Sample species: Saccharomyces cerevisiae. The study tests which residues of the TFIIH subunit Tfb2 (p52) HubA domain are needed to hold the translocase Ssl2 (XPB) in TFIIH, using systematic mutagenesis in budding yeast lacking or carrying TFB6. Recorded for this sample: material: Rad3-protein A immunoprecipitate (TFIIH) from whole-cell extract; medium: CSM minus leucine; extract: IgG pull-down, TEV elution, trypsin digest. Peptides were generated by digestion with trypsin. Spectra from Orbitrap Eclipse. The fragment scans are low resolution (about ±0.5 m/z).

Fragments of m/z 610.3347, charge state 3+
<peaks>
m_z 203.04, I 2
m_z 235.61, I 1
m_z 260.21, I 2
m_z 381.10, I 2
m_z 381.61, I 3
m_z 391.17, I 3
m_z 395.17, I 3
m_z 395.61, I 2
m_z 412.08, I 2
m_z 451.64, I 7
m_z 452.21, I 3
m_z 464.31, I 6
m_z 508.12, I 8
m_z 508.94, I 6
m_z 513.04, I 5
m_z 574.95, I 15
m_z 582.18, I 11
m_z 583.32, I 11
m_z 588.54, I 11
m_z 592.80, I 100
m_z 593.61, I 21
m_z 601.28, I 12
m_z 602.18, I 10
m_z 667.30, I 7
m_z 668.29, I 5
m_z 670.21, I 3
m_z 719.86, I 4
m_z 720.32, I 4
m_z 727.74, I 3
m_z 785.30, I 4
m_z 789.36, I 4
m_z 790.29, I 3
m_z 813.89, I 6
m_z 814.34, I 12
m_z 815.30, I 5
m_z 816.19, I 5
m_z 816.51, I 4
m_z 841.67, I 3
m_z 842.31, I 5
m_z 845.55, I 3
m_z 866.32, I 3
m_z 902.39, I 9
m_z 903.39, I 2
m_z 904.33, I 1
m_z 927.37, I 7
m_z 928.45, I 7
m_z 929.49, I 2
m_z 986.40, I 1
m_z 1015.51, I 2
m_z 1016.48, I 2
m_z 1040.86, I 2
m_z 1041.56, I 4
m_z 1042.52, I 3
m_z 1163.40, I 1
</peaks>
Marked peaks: 203.04 [b2], 260.21 [y2], 391.17 [y3], 395.17 [b7 2+], 451.64 [b8 2+], 464.31 [y7 2+], 508.12 [b9 2+], 582.18 [b10 2+], 667.30 [y5], 719.86 [b12 2+], 785.30 [b13 2+], 789.36 [b7], 813.89 [y13 2+], 814.34 [y6], 815.30 [y6 isotope], 902.39 [b8], 903.39 [b8 isotope], 927.37 [y7], 1015.51 [b9], 1016.48 [b9 isotope]
Match: TTVENPFILFLYMIK - highly likely, 90%
Mods: none
Formula: C89H137N17O22S
Calculated monoisotopic mass: 1827.9845 Da
Error: -1.2 ppm
Intensity explained: 28%
Protein match: Cargo-transport protein YPP1 (YPP1, P46951)
Protein positions: 212-226
Organism: Saccharomyces cerevisiae
Precursor neutral mass: 1827.982 Da